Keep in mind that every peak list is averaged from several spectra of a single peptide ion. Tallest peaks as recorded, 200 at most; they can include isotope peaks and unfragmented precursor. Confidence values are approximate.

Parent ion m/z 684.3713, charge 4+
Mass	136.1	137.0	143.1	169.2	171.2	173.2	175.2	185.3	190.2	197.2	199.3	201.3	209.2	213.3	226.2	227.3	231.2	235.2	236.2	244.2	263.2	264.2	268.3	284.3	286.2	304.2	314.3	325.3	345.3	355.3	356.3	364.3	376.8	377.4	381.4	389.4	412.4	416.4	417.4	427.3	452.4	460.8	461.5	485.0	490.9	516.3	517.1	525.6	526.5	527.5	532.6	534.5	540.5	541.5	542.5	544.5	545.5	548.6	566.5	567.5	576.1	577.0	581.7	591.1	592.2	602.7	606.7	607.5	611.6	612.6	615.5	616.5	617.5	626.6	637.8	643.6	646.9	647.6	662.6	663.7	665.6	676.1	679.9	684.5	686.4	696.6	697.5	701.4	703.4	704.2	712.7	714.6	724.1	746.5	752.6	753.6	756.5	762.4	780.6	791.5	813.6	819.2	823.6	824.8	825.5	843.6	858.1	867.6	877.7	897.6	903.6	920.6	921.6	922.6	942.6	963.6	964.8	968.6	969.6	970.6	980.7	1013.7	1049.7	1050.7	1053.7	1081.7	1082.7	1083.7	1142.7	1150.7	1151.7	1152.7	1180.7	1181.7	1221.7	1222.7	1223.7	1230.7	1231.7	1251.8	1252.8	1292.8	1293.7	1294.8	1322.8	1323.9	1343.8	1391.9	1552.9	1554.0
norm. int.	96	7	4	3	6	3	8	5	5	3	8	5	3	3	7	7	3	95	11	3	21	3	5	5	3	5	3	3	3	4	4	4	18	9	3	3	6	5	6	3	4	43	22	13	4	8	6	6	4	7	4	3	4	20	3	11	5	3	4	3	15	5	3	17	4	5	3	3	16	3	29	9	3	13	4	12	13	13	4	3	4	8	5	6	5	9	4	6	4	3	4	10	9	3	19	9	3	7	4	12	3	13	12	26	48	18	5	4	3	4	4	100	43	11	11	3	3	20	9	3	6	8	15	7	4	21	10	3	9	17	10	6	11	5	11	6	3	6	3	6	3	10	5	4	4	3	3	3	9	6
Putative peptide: YVTSDIQRPVAIVAATEPAHAQAAVR, 99%
Modified residues: none; Calculated monoisotopic mass: 2733.4562 Da; Explained intensity: 51%; Cleavages seen: 19 of 25; Order not fixed by the main ion series: Y1-V2, S4-D5, I6-Q7, P9-A11, A24-V25
Peak identities: y9 at 920.6, Imm-Y at 136.1, a2 at 235.2, y9 isotope at 921.6, y9^2 at 460.8, y6 at 615.5, b2 at 263.2, y7 at 752.6, y7^2 at 376.8, b16^2 at 843.6, y11 at 1150.7, y12^2 at 611.6, y10 at 1049.7, y11^2 at 576.1, y13^2 at 646.9, y19^3 at 643.6, y8 at 823.6, y23^3 at 791.5, y5 at 544.5, y12 at 1221.7, y13 at 1292.8, y11 isotope at 1151.7, y14^2 at 696.6, y22^2 or b10-NH3 at 1142.7, y6 isotope at 616.5, y21^3 at 724.1, y7 isotope at 753.6, y1 at 175.2, y10 isotope at 1050.7, y12 isotope at 1222.7, b11 at 1230.7, y13 isotope at 1293.7, y4 at 416.4, y5 isotope at 545.5, b3 at 364.3, y9-NH3 at 903.6, y3 at 345.3, b8 at 963.6, b12 at 1343.8, b11 isotope at 1231.7, y14 at 1391.9

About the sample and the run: The biological material was derived from Zea mays. Which fragmentation method? HCD. Low-resolution MS/MS; allow 0.5 m/z on fragment masses.